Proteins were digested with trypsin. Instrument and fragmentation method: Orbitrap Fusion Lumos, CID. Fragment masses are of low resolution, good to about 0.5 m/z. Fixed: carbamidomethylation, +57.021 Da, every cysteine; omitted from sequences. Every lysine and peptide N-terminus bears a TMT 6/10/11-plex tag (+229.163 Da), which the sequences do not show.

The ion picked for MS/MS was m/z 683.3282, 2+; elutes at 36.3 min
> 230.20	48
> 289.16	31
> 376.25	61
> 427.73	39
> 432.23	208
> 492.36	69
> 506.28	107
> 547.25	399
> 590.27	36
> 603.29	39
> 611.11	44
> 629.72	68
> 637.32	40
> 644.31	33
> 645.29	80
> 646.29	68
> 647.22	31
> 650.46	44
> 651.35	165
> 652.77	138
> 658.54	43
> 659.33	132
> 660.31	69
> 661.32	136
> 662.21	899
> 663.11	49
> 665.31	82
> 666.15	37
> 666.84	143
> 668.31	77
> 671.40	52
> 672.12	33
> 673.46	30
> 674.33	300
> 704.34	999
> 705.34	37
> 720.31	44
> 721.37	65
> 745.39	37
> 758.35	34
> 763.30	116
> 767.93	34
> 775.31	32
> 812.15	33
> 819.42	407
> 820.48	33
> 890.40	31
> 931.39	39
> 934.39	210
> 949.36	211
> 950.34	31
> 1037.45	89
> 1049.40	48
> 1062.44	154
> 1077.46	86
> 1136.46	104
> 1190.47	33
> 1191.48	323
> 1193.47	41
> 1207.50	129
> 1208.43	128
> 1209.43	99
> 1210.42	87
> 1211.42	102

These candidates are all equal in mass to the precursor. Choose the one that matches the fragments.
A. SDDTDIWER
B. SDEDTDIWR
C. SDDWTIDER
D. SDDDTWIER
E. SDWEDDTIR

D, peptide SDDDTWIER. Matched b and y ions: 9 for A, 4 for B, 7 for C, 12 for D and 4 for E.

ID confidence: 99%
Assigned peaks:
* 289.16 = a1
* 432.23 = b2
* 547.25 = b3
* 603.29 = y4
* 644.31 = b4-H2O
* 662.21 = b4
* 663.11 = b4 M+1
* 674.33 = p-H2O++
* 704.34 = y5
* 705.34 = y5 M+1
* 745.39 = b5-H2O
* 763.30 = b5
* 819.42 = y6
* 820.48 = y6 M+1
* 931.39 = b6-H2O
* 934.39 = y7
* 949.36 = b6
* 950.34 = b6 M+1
* 1049.40 = y8
* 1062.44 = b7
* 1191.48 = b8